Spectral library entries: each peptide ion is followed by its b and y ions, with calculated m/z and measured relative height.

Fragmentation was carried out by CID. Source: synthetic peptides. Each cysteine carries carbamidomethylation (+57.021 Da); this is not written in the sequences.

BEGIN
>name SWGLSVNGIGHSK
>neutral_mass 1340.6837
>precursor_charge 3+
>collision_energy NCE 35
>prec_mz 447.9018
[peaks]
274.119 : 19 <b2>,
331.140 : 1 <b3>,
356.690 : 2 <y7++>,
428.225 : 3 <y4>,
506.283 : 3 <y10++>,
534.793 : 100 <y11++>,
598.331 : 2 <y6>,
627.833 : 2 <y12++>,
712.374 : 2 <y7>
END

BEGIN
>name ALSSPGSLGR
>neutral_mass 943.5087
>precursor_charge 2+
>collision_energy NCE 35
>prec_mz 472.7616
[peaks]
175.119 : 2 <y1>,
185.128 : 26 <b2>,
232.140 : 3 <y2>,
272.160 : 9 <b3>,
293.669 : 15 <y6++>,
337.185 : 3 <y7++>,
345.224 : 3 <y3>,
359.193 : 11 <b4>,
380.701 : 13 <y8++>,
432.257 : 2 <y4>,
437.243 : 3 <y9++>,
456.245 : 3 <b5>,
489.278 : 4 <y5>,
586.331 : 72 <y6>,
600.299 : 1 <b7>,
673.363 : 19 <y7>,
713.383 : 2 <b8>,
760.395 : 100 <y8>
END

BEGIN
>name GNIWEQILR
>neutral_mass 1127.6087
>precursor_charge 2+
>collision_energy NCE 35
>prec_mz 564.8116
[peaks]
172.072 : 10 <b2>,
175.119 : 9 <y1>,
285.156 : 21 <b3>,
288.203 : 24 <y2>,
401.287 : 13 <y3>,
422.737 : 3 <y6++>,
471.235 : 21 <b4>,
479.279 : 34 <y7++>,
529.346 : 28 <y4>,
536.301 : 3 <y8++>,
600.278 : 10 <b5>,
658.388 : 62 <y5>,
728.336 : 7 <b6>,
841.420 : 15 <b7>,
844.468 : 100 <y6>,
954.504 : 19 <b8>,
957.552 : 10 <y7>
END

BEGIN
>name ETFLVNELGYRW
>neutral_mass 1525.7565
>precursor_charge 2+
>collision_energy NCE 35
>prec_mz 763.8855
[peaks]
361.198 : 31 <y2>,
378.166 : 7 <b3>,
491.250 : 11 <b4>,
524.262 : 25 <y3>,
575.306 : 2 <y9++>,
581.283 : 74 <y4>,
590.318 : 18 <b5>,
648.840 : 19 <y10++>,
661.841 : 83 <b11++>,
694.367 : 34 <y5>,
699.364 : 1 <y11++>,
704.361 : 4 <b6>,
823.410 : 17 <y6>,
833.404 : 11 <b7>,
937.453 : 100 <y7>,
946.488 : 17 <b8>,
1003.509 : 8 <b9>,
1036.521 : 44 <y8>,
1149.605 : 21 <y9>,
1166.573 : 14 <b10>,
1296.674 : 5 <y10>,
1322.674 : 21 <b11>
END

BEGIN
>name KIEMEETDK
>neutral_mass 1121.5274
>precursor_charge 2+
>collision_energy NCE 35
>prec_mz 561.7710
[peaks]
242.186 : 6 <b2>,
262.140 : 5 <y2>,
363.187 : 13 <y3>,
371.229 : 5 <b3>,
376.660 : 4 <y6++>,
380.681 : 1 <b6++>,
431.205 : 3 <b7++>,
441.181 : 2 <y7++>,
488.718 : 15 <b8++>,
492.230 : 15 <y4>,
497.724 : 10 <y8++>,
502.269 : 6 <b4>,
621.273 : 10 <y5>,
631.312 : 9 <b5>,
752.313 : 32 <y6>,
760.355 : 14 <b6>,
861.402 : 14 <b7>,
881.356 : 100 <y7>,
976.429 : 30 <b8>,
994.440 : 96 <y8>
END

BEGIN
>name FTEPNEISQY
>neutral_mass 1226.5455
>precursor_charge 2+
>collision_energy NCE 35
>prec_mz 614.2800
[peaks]
182.081 : 7 <y1>,
249.123 : 1 <b2>,
310.140 : 10 <y2>,
378.166 : 6 <b3>,
397.172 : 58 <y3>,
510.256 : 56 <y4>,
589.262 : 6 <b5>,
639.298 : 4 <y5>,
718.304 : 69 <b6>,
831.388 : 100 <b7>,
850.394 : 16 <y7>,
918.420 : 14 <b8>,
1046.479 : 31 <b9>
END

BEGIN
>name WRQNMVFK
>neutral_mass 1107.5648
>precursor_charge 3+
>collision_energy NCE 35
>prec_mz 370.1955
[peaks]
147.113 : 3 <y1>,
197.128 : 1 <y3++>,
236.127 : 1 <b3++>,
262.649 : 2 <y4++>,
293.148 : 5 <b4++>,
294.181 : 17 <y2>,
343.188 : 7 <b2>,
358.668 : 100 <b5++>,
383.699 : 2 <y6++>,
393.250 : 36 <y3>,
408.203 : 4 <b6++>,
461.750 : 10 <y7++>,
471.246 : 4 <b3>,
481.737 : 7 <b7++>,
524.290 : 4 <y4>,
585.289 : 5 <b4>,
716.330 : 2 <b5>
END

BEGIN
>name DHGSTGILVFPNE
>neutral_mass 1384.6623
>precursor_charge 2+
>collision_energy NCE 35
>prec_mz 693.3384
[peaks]
262.103 : 3 <y2>,
359.156 : 44 <y3>,
506.225 : 88 <y4>,
562.790 : 2 <b11++>,
605.293 : 5 <y5>,
619.812 : 3 <b12++>,
635.825 : 2 <y12++>,
668.300 : 14 <b7>,
718.377 : 12 <y6>,
781.384 : 9 <b8>,
880.452 : 100 <b9>,
1027.521 : 73 <b10>
END

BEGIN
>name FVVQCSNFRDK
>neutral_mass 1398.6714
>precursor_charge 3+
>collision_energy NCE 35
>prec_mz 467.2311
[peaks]
247.144 : 9 <b2>,
527.740 : 7 <y8++>,
577.275 : 100 <y9++>,
627.290 : 6 <b10++>
END

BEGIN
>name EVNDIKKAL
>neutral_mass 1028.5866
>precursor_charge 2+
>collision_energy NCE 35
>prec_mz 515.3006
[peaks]
203.139 : 21 <y2>,
229.118 : 12 <b2>,
230.168 : 8 <y4++>,
286.710 : 4 <y5++>,
331.234 : 36 <y3>,
343.161 : 11 <b3>,
344.224 : 8 <y6++>,
350.187 : 1 <b6++>,
401.245 : 99 <y7++>,
414.235 : 7 <b7++>,
449.753 : 100 <b8++>,
450.779 : 61 <y8++>,
458.188 : 63 <b4>,
459.329 : 71 <y4>,
571.272 : 16 <b5>,
572.413 : 60 <y5>,
687.440 : 28 <y6>,
699.367 : 5 <b6>,
801.483 : 67 <y7>,
827.462 : 24 <b7>,
898.499 : 12 <b8>,
900.551 : 7 <y8>
END

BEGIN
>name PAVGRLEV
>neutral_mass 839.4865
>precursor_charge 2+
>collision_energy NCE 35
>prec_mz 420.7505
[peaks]
169.097 : 40 <b2>,
247.129 : 9 <y2>,
268.166 : 10 <b3>,
297.690 : 4 <b6++>,
325.187 : 1 <b4>,
336.706 : 2 <y6++>,
362.211 : 100 <b7++>,
372.224 : 5 <y7++>,
481.288 : 3 <b5>,
516.314 : 2 <y4>,
573.336 : 42 <y5>,
594.372 : 53 <b6>,
672.404 : 93 <y6>,
723.415 : 71 <b7>,
743.441 : 29 <y7>
END

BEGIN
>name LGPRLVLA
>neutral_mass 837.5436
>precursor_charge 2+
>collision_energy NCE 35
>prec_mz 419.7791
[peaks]
171.113 : 3 <b2>,
203.139 : 29 <y2>,
302.207 : 2 <y3>,
318.713 : 13 <b6++>,
334.726 : 19 <y6++>,
363.237 : 3 <y7++>,
375.255 : 100 <b7++>,
537.351 : 7 <b5>,
636.419 : 73 <b6>,
668.445 : 7 <y6>,
725.467 : 3 <y7>,
749.503 : 25 <b7>
END

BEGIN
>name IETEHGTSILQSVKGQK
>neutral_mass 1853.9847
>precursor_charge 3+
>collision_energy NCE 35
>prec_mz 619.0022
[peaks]
230.648 : 1 <y4++>,
243.134 : 10 <b2>,
323.698 : 3 <y6++>,
332.193 : 8 <y3>,
334.156 : 1 <b6++>,
344.182 : 2 <b3>,
387.727 : 3 <y7++>,
428.196 : 2 <b8++>,
444.269 : 8 <y8++>,
460.288 : 6 <y4>,
473.224 : 3 <b4>,
484.738 : 4 <b9++>,
500.811 : 2 <y9++>,
541.280 : 6 <b10++>,
544.327 : 5 <y10++>,
559.356 : 7 <y5>,
594.851 : 3 <y11++>,
605.309 : 3 <b11++>,
610.283 : 13 <b5>,
623.362 : 4 <y12++>,
646.388 : 23 <y6>,
648.825 : 2 <b12++>,
667.305 : 2 <b6>,
691.891 : 42 <y13++>,
756.412 : 16 <y14++>,
762.407 : 6 <b14++>,
768.352 : 2 <b7>,
774.447 : 15 <y7>,
790.918 : 2 <b15++>,
806.936 : 100 <y15++>,
855.384 : 19 <b8>,
871.458 : 16 <y16++>,
887.531 : 7 <y8>,
968.468 : 13 <b9>,
1081.552 : 6 <b10>,
1209.611 : 2 <b11>
END

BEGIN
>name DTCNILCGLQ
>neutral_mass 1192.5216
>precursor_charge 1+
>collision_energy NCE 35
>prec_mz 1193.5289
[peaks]
477.213 : 9 <y4>,
590.297 : 14 <y5>,
604.240 : 5 <b5>,
703.381 : 2 <y6>,
717.324 : 8 <b6>,
817.424 : 2 <y7>,
877.354 : 18 <b7>,
934.376 : 12 <b8>,
977.454 : 3 <y8>,
1047.460 : 100 <b9>
END